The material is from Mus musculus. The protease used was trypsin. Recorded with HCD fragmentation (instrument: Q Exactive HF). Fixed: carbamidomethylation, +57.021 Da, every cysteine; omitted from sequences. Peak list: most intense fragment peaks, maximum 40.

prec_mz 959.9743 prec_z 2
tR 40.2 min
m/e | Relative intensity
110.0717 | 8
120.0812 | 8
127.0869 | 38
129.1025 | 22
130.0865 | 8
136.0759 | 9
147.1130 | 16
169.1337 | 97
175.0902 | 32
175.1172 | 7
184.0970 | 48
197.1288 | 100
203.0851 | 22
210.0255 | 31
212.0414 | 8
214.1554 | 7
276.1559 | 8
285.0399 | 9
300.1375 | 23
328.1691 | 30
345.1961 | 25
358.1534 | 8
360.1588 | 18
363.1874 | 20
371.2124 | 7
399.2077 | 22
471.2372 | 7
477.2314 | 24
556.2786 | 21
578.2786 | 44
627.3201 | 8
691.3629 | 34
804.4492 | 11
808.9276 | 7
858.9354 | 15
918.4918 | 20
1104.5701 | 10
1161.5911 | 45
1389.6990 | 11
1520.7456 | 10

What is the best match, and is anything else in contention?
AMPVMK[+100.0160]GWNILTNSEK
P(correct): 0.90

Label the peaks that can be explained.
[(129.1025, "y1-H2O"), (130.0865, "y1-NH3"), (147.1130, "y1"), (169.1337, "internal PV-CO"), (175.0902, "a2"), (197.1288, "internal PV"), (203.0851, "b2"), (276.1559, "y2"), (300.1375, "b3"), (328.1691, "internal MPV"), (358.1534, "internal GWN"), (360.1588, "internal MK[+100.0160]"), (363.1874, "y3"), (371.2124, "a4"), (399.2077, "b4"), (471.2372, "internal GWNI"), (477.2314, "y4"), (556.2786, "internal PVMK[+100.0160]"), (578.2786, "y5"), (691.3629, "y6"), (804.4492, "y7"), (858.9354, "y14++"), (918.4918, "y8"), (1104.5701, "y9"), (1161.5911, "y10"), (1389.6990, "y11"), (1520.7456, "y12")]

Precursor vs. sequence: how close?
The error is +0.6 ppm relative to the theoretical m/z of 959.9737.

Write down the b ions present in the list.
b2, b3 and b4.

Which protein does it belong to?
NADH-ubiquinone oxidoreductase 75 kDa subunit, mitochondrial (Ndufs1, Q91VD9), residues 93 to 108.

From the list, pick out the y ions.
y1, y2, y3, y4, y5, y6, y7, y8, y9, y10, y11, y12 and y14.